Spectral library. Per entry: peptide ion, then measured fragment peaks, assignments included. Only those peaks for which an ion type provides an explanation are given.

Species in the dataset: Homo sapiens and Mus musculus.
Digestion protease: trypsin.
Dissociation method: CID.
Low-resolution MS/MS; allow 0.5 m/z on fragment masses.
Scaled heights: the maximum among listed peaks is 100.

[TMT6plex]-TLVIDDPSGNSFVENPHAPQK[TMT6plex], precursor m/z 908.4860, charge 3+
376.3 = 12 <y1>
453.8 = 9 <y6^2+>
543.4 = 11 <b3>
601.4 = 100 <y3>
602.5 = 7 <y3 iso1>
664.9 = 8 <b11^2+>
672.4 = 41 <y4>
771.6 = 29 <b5>
809.4 = 12 <y5>
886.5 = 73 <b6>
919.4 = 41 <y15^2+>
976.9 = 16 <y16^2+>
1018.0 = 16 <b17-NH3^2+ or b17-H2O^2+>
1020.4 = 8 <y7>
1026.6 = 21 <b17^2+>
1062.2 = 55 <b18^2+>
1149.6 = 7 <y8>
1197.2 = 8 <y20^2+>
1241.7 = 5 <b10>
Match probability: 0.99